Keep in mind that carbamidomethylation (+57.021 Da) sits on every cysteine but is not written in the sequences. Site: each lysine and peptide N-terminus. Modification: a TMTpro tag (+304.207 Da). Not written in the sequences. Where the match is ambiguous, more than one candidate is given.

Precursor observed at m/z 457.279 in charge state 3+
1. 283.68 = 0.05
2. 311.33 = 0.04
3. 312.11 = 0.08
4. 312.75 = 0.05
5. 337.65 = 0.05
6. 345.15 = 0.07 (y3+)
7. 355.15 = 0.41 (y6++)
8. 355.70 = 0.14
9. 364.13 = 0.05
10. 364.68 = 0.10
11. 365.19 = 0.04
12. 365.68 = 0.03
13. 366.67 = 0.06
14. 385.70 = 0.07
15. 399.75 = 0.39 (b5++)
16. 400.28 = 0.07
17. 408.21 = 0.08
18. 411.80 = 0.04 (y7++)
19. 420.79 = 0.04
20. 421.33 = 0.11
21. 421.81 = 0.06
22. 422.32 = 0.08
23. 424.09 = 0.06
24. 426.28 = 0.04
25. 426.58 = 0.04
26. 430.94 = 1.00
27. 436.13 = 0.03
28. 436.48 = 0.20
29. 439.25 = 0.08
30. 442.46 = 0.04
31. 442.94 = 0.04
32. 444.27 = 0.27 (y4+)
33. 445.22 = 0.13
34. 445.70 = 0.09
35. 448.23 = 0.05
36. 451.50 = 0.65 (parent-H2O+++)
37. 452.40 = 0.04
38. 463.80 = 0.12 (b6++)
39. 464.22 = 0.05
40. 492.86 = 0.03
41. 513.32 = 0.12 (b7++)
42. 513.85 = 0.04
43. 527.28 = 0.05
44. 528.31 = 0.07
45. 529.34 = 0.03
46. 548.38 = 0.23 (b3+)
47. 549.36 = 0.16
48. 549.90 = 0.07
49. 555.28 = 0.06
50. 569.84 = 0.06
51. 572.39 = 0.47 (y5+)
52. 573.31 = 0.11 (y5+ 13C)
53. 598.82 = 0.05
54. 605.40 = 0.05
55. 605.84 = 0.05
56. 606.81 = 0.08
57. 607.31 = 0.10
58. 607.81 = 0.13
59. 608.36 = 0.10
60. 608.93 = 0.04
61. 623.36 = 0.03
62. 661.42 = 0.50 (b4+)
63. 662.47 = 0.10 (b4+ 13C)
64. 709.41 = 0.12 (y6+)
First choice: TAAIHQVLGR
Conf.: confident
Competing matches: none close
Elemental formula: C54[13C]7H105N17[15N]2O16
Monoisotopic mass: 1368.8162 Da
Cleavages seen: 5 of 9
Protein: Uncharacterized protein (KY5_3742c, A0A291QAD4)

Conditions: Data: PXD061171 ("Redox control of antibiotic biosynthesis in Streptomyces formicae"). The sample analysed here came from Streptomyces formicae. The sample: material: whole-cell biomass; medium: SFM agar; time: 5 days growth. The digest was prepared with trypsin. The peptide ions were fragmented by CID; the mass spectrometer was Orbitrap Eclipse. Fragment masses are of low resolution, good to about 0.5 m/z.